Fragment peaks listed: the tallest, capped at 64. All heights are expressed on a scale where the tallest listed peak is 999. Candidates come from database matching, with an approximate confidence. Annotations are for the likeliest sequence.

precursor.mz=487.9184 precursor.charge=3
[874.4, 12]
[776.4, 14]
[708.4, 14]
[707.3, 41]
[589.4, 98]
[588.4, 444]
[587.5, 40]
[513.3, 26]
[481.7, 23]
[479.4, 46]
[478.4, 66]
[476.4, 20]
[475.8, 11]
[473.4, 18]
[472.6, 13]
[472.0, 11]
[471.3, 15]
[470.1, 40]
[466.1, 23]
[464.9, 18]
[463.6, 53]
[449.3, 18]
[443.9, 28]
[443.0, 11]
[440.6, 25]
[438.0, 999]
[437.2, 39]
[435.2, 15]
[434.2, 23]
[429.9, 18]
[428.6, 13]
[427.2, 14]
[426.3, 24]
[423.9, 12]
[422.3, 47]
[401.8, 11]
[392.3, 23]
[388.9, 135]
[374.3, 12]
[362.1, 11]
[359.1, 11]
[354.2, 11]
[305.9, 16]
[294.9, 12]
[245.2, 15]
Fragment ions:
| m/z | ion |
|---|---|
| 438.0 | y8^2 |
| 588.4 | b3 |
| 388.9 | y8-H3PO4^2 |
| 589.4 | b3 isotope |
| 478.4 | y9-H2O^2 |
| 513.3 | y5 |
| 426.3 | b6-H3PO4^2 |
| 392.3 | b1 |
Matches:
  (tmtpro)-SPVPS(ph)PPGSPR	very likely, 90%
  (tmtpro)-SPVPSPPGS(ph)PR	long shot, 10%
Mods: a TMTpro tag on the N-terminus and phosphorylation on S5
Formula: C55[13C]7H102N15[15N]2O21P
Explained intensity: 70%
Species: Mus musculus
Neutral mass: 1460.733 Da

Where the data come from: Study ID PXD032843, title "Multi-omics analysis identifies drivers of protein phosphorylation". The origin of the sample is Mus musculus. Recorded for this sample: strain: Collaborative Cross strains (mixed in multiplex); material: kidney; treatment: fasted 6 hours; extract: Fe-NTA phosphopeptide enrichment; multiplexed samples: male and female mice of 58 Collaborative Cross strains plus pooled reference. The protease used was trypsin. The fragments were produced by CID. Fragments were measured at unit resolution, so match them within 0.5 m/z.